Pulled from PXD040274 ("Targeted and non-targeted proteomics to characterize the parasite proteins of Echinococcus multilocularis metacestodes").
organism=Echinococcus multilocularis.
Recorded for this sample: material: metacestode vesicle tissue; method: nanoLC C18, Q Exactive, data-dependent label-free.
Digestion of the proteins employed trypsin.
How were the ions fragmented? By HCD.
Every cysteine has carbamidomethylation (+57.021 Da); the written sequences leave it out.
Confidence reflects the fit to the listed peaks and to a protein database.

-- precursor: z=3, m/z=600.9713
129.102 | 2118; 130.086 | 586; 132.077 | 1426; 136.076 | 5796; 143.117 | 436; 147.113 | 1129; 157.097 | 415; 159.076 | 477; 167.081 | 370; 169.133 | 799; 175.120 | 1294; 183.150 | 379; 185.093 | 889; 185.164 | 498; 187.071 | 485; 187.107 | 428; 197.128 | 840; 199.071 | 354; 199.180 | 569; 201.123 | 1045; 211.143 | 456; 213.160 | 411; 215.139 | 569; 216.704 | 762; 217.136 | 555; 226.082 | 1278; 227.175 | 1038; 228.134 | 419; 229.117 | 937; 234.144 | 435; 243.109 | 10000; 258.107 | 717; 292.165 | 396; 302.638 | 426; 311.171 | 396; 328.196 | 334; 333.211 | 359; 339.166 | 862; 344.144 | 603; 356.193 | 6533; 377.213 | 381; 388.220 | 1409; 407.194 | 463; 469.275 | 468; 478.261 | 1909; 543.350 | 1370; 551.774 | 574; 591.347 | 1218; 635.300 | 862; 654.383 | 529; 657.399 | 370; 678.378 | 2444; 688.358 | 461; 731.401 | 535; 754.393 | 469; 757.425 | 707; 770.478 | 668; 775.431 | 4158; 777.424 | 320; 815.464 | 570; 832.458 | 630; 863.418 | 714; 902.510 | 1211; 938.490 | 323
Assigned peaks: 175.120 y(1)+ +R, 377.213 y(3)+ +TT, 478.261 y(4)+ +T, 591.347 y(5)+ +I, 678.378 y(6)+ +S, 775.431 y(7)+ +P, 388.220 y(7)++, 938.490 y(8)+ +Y, 292.165 b(2)+ +YK, 407.194 b(3)+ +D, 635.300 b(5)+ +ID, 863.418 b(7)+ +VE, 757.425 y(7)-H2O+, 344.144 int. DID, 136.076 imm. Y
Candidate: YKDIDVEYPSITTTR 99%
Modified residues: none | Elemental formula: C80H125N19O28 | Monoisotopic mass: 1799.8941 Da | Precursor mass error: -1.2 ppm | Intensity explained: 32%